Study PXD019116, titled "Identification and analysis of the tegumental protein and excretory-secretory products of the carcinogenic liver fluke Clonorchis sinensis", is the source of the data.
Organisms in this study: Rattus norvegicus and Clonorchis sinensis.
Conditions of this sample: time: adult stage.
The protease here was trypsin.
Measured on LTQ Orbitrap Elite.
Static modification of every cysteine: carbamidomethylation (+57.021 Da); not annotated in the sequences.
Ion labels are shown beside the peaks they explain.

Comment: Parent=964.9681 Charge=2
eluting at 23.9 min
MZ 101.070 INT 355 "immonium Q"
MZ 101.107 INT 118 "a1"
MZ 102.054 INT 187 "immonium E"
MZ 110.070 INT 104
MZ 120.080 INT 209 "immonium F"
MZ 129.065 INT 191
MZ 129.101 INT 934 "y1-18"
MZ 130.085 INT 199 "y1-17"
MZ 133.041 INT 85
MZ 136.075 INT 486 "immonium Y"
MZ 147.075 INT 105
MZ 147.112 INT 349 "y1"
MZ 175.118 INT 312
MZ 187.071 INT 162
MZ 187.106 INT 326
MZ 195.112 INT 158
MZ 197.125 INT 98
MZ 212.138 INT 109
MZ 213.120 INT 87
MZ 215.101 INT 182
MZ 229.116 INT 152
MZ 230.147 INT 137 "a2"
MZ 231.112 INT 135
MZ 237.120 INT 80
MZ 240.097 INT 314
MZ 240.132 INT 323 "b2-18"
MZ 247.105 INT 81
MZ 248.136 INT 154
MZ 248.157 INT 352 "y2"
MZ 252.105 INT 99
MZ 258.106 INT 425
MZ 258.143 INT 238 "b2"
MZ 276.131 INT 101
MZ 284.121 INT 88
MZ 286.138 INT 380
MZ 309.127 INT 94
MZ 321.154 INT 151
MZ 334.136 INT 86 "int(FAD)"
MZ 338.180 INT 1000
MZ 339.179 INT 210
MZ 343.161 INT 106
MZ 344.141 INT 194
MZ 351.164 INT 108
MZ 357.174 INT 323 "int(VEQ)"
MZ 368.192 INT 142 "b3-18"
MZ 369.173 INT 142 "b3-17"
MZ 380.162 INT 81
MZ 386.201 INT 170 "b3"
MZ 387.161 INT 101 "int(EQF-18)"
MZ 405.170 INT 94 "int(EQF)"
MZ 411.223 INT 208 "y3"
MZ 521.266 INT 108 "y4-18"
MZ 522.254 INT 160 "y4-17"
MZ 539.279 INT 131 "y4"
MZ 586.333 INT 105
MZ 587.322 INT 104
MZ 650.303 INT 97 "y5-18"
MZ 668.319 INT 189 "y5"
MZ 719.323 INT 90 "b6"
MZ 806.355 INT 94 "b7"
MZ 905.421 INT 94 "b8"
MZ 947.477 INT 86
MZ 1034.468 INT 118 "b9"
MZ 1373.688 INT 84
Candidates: {"KEQFADSVEQVEQYTK": 0.99}
Modified residues: none
Calculated mass: 1927.9163 Da
Error: +2.8 ppm
Explained intensity: 50%
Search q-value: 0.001
Neutral mass: 1927.922 Da
Order not shown by the fragments: K1-E2, F4-D6, Q10-V11